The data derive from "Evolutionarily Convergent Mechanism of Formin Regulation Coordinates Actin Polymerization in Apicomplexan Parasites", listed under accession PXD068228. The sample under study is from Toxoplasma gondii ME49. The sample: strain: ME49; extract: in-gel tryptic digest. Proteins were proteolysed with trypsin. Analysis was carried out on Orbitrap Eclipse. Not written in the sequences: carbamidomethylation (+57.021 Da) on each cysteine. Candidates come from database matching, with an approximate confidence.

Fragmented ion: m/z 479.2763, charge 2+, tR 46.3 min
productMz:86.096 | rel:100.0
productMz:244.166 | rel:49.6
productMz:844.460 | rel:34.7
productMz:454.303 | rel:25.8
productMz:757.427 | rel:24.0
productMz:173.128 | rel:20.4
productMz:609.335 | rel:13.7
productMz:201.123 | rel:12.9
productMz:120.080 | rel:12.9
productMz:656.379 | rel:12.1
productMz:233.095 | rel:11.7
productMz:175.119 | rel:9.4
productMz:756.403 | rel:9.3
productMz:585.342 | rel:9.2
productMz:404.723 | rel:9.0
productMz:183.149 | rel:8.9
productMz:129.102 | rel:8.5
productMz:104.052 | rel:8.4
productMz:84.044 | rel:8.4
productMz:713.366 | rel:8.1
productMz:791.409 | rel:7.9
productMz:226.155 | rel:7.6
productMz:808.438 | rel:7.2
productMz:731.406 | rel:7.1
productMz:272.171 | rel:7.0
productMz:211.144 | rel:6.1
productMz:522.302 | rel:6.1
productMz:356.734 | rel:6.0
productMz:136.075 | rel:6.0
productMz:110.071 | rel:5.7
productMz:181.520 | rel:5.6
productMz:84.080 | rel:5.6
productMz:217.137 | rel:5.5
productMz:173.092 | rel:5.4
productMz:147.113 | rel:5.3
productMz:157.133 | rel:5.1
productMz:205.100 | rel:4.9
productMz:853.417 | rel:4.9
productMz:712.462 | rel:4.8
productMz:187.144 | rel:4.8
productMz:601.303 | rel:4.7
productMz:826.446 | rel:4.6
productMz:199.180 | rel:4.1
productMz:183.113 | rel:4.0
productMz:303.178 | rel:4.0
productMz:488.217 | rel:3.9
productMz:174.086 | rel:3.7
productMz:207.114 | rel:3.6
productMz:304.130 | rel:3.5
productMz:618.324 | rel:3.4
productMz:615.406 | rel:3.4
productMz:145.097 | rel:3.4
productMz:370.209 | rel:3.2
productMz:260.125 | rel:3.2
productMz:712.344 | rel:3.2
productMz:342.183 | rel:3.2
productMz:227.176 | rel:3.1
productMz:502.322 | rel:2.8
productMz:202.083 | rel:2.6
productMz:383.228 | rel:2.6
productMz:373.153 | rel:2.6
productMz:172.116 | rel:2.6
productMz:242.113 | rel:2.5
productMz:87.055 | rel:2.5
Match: ISTAMPIPK
Reliability: very high
Other contenders: none close
Elemental formula: C43H76N10O12S
Bond coverage: 8 of 8
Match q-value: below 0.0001
From protein: 60S ribosomal protein L13 (RPL13, A0A125YII1)
Residues: 298-306
Measured neutral mass: 956.538 Da
Peak labels: imm(K-17) 84.08, imm(L/I) 86.10, imm(M) 104.05, y1-18 129.10, internal-TA-28 145.10, y1 147.11, internal-TA 173.09, a2 173.13, b2-18 183.11, internal-PI-28 183.15, b2 201.12, internal-PI 211.14, y2-18 226.16, internal-STA-18 242.11, y2 244.17, internal-STA 260.13, internal-TAM 304.13, internal-MPI 342.18, y7-18^2+ 370.21, y4 454.30, y5 585.34, b6 601.30, y6 656.38, y7 757.43, y8-18 826.45, y8 844.46